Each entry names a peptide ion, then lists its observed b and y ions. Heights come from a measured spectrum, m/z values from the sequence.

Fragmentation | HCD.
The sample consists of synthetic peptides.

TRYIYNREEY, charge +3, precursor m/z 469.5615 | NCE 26
182.081	37 "y1+"
258.156	3 "b2+"
421.219	15 "b3+"
437.190	2 "y6++"
484.259	7 "b7++"
534.303	43 "b4+"
548.780	16 "b8++"
596.267	8 "y4+"
613.302	100 "b9++"
697.367	6 "b5+"
710.310	33 "y5+"
873.374	16 "y6+"

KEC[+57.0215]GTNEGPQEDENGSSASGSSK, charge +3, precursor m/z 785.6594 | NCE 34
234.145	21 "y2+"
378.198	40 "y4+"
465.230	71 "y5+"
536.267	26 "y6+"
623.299	75 "y7+"
710.332	37 "y8+"
767.353	100 "y9+"
819.330	53 "b7+"
876.352	80 "b8+"
881.396	100 "y10+"
1010.439	47 "y11+"
1125.465	50 "y12+"
1254.508	44 "y13+"

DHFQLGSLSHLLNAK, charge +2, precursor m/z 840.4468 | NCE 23
253.093	76 "b2+"
332.193	41 "y3+"
400.162	65 "b3+"
445.277	35 "y4+"
528.220	58 "b4+"
641.304	83 "b5+"
698.326	22 "b6+"
714.404	42 "y13++"
731.875	23 "b13++"
767.394	39 "b14++"
782.452	47 "y7+"
782.933	79 "y14++"
898.442	19 "b8+"
982.568	21 "y9+"
1039.589	100 "y10+"
1152.674	49 "y11+"
1280.732	29 "y12+"
1348.701	23 "b12+"
1427.801	46 "y13+"

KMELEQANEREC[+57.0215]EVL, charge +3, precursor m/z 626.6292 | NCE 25
132.102	26 "y1+"
231.170	6 "y2+"
260.143	1 "b2+"
316.160	1 "b5++"
380.189	2 "b6++"
389.185	1 "b3+"
415.707	3 "b7++"
472.729	1 "b8++"
502.269	2 "b4+"
520.244	1 "y4+"
537.250	1 "b9++"
615.301	2 "b10++"
631.312	3 "b5+"
679.822	3 "b11++"
759.371	5 "b6+"
759.837	11 "b12++"
805.387	1 "y6+"
809.872	1 "y13++"
824.359	100 "b13++"
830.408	2 "b7+"
873.893	71 "b14++"
1048.473	1 "y8+"

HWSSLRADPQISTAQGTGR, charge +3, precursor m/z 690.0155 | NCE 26
175.119	1 "y1+"
324.146	4 "b2+"
390.210	1 "y4+"
477.233	10 "b8++"
518.268	1 "y5+"
558.294	1 "y11++"
589.305	1 "y6+"
589.789	1 "b10++"
646.331	1 "b11++"
690.353	100 "y7+"
775.889	1 "b14++"
829.434	1 "y16++"
839.918	1 "b15++"
872.950	9 "y17++"
890.469	1 "y9+"
953.459	1 "b8+"
965.990	6 "y18++"
1115.580	5 "y11+"
1178.570	1 "b10+"

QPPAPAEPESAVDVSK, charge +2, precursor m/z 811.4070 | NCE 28
147.113	13 "y1+"
226.119	10 "b2+"
234.145	23 "y2+"
333.213	12 "y3+"
448.240	9 "y4+"
466.240	14 "y9++"
614.806	99 "y12++"
698.851	36 "y14++"
705.378	9 "y7+"
747.378	30 "y15++"
931.473	100 "y9+"
1060.516	21 "y10+"
1131.553	11 "y11+"
1228.606	65 "y12+"
1396.695	52 "y14+"

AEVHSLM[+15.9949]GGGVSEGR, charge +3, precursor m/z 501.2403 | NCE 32
175.119	4 "y1+"
181.095	2 "y3++"
201.087	10 "b2+"
224.611	2 "y4++"
232.140	25 "y2+"
274.145	2 "y5++"
300.155	1 "b3+"
302.656	1 "y6++"
319.169	1 "b6++"
361.183	14 "y3+"
392.687	4 "b7++"
421.197	3 "b8++"
433.195	1 "y9++"
437.214	7 "b4+"
448.215	100 "y4+"
449.708	2 "b9++"
478.219	2 "b10++"
524.246	10 "b5+"
547.283	13 "y5+"
571.269	1 "b12++"
601.783	5 "y12++"
604.305	31 "y6+"
637.330	13 "b6+"
651.317	4 "y13++"
661.326	12 "y7+"
715.838	1 "y14++"
718.348	49 "y8+"
784.366	6 "b7+"
841.387	2 "b8+"
865.383	2 "y9+"
898.409	4 "b9+"
955.430	16 "b10+"
978.467	1 "y10+"
1054.499	1 "b11+"
1065.499	3 "y11+"

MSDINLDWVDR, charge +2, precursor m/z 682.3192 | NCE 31
175.119	29 "y1+"
219.080	11 "b2+"
290.146	11 "y2+"
334.107	58 "b3+"
389.214	15 "y3+"
447.191	6 "b4+"
561.234	3 "b5+"
575.294	45 "y4+"
674.318	3 "b6+"
690.321	56 "y5+"
803.405	53 "y6+"
917.448	100 "y7+"
1030.532	26 "y8+"
1145.559	27 "y9+"
1232.591	25 "y10+"

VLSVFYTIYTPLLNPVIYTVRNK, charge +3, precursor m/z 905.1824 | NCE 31
147.113	4 "y1+"
213.160	68 "b2+"
261.156	7 "y2+"
300.192	48 "b3+"
399.260	10 "b4+"
417.257	14 "y3+"
447.264	16 "y7++"
516.325	8 "y4+"
545.324	16 "y9++"
546.329	9 "b5+"
602.346	8 "y10++"
617.373	27 "y5+"
658.888	8 "y11++"
709.392	3 "b6+"
715.430	4 "y12++"
763.956	100 "y13++"
780.436	49 "y6+"
814.480	42 "y14++"
893.520	32 "y7+"
896.012	37 "y15++"
923.524	6 "b8+"
952.554	15 "y16++"
992.589	5 "y8+"
1003.078	17 "y17++"
1084.609	17 "y18++"
1089.641	86 "y9+"
1158.144	17 "y19++"
1187.635	6 "b10+"
1203.684	53 "y10+"
1251.194	5 "y21++"
1316.769	17 "y11+"
1429.853	6 "y12+"
1510.856	4 "b13+"
1526.905	66 "y13+"
1627.953	18 "y14+"
1791.016	9 "y15+"